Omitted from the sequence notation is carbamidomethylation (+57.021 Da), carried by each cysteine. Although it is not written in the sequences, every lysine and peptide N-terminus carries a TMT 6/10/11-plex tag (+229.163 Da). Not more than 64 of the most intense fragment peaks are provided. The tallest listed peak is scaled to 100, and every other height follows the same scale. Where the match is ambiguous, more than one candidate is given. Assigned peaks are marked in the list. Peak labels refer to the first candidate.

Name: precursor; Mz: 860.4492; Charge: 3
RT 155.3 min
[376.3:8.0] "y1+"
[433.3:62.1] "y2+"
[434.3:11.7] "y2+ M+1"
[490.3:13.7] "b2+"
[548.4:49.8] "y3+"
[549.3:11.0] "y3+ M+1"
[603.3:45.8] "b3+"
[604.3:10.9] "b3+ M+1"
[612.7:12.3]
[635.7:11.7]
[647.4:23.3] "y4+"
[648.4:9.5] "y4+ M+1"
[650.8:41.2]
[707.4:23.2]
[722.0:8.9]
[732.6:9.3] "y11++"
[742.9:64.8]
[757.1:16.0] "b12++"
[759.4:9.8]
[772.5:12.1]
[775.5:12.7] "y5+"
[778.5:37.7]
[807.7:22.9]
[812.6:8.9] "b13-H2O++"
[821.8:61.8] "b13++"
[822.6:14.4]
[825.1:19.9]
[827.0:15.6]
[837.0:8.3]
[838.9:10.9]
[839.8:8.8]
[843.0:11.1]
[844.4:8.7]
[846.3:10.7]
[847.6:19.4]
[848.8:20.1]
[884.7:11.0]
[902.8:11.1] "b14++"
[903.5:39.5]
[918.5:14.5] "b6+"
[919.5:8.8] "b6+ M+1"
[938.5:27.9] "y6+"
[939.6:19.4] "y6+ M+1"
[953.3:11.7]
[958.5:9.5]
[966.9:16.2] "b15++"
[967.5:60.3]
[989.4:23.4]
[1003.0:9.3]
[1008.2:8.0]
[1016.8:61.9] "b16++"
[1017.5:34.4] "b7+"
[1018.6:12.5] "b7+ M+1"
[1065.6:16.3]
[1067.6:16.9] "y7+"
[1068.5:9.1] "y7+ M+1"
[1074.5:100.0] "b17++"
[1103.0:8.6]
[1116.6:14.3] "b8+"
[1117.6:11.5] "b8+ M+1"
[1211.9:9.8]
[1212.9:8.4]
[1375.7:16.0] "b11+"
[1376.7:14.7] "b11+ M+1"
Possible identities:
1. EMIPFAVVGSDHEYQVN[+0.9840]GK - high, 99%
Mods: deamidation on N17
Theoretical neutral mass: 2578.3143 Da
Share of listed intensity explained: 55%
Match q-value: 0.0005
Protein match: Septin-9 (SEPTIN9, Q9UHD8)
Residues: 493-511
Precursor neutral mass: 2578.326 Da

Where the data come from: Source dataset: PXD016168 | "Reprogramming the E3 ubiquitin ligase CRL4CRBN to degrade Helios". This one is from Homo sapiens. Digestion enzyme: trypsin. MS2 spectra: CID, acquired on Orbitrap Fusion Lumos. Fragment masses are of low resolution, good to about 0.5 m/z.